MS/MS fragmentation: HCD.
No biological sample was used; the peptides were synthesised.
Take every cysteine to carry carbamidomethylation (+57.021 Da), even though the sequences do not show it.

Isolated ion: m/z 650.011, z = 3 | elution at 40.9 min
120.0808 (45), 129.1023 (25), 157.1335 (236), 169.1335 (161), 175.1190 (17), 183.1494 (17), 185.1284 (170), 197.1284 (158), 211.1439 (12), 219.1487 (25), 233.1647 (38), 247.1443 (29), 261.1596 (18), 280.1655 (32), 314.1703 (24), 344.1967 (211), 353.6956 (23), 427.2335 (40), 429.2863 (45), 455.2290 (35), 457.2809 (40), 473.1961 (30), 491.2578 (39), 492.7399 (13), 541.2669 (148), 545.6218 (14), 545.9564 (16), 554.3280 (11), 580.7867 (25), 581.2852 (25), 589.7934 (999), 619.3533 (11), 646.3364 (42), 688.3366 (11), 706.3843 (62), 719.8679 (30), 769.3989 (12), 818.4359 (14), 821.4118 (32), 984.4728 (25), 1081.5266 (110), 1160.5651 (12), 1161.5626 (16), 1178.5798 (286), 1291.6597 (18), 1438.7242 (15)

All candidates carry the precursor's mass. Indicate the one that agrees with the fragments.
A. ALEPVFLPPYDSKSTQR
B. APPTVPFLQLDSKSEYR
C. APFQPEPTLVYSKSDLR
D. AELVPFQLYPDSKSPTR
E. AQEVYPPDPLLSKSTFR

Answer: A, ALEPVFLPPYDSKSTQR.

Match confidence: 0.99
Peak annotations: [(120.0808, "imm F"), (157.1335, "a2"), (169.1335, "PV-CO internal"), (175.1190, "y1"), (183.1494, "LP-CO internal"), (185.1284, "b2"), (197.1284, "PV internal"), (211.1439, "LP internal"), (219.1487, "VF-CO internal"), (233.1647, "FL-CO internal"), (247.1443, "VF internal"), (261.1596, "FL internal"), (314.1703, "b3"), (344.1967, "PVF internal"), (353.6956, "y6²⁺"), (457.2809, "PVFL internal"), (491.2578, "y4"), (492.7399, "y8²⁺"), (541.2669, "y9²⁺"), (545.6218, "y14³⁺"), (545.9564, "y14³⁺ iso1"), (580.7867, "y10-H2O²⁺"), (581.2852, "y10-NH3²⁺"), (589.7934, "y10²⁺"), (619.3533, "y5"), (646.3364, "y11²⁺"), (706.3843, "y6"), (719.8679, "y12²⁺"), (769.3989, "y13²⁺"), (821.4118, "y7"), (984.4728, "y8"), (1081.5266, "y9"), (1160.5651, "y10-H2O"), (1161.5626, "y10-NH3"), (1178.5798, "y10"), (1291.6597, "y11"), (1438.7242, "y12")]